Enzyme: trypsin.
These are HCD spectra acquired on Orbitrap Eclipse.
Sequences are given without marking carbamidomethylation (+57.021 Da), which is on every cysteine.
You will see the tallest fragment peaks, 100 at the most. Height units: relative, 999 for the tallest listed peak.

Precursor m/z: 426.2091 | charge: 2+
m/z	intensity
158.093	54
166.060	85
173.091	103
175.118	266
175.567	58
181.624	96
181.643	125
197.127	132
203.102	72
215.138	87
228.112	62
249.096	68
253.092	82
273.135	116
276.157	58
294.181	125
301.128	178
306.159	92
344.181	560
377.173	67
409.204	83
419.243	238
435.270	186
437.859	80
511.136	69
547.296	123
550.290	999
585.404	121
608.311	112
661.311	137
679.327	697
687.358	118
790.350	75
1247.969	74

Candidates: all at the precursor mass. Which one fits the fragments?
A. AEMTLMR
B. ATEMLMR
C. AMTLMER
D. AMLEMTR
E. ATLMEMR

ATEMLMR, candidate B. Count of matched b and y ions: 3 for A, 6 for B, 1 for C, 1 for D and 4 for E.

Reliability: confident, 99%
Marked peaks: y1-NH3 158.093, b2 173.091, y1 175.118, y2 306.159, y3 419.243, y4 550.290, y5-H2O 661.311, y5 679.327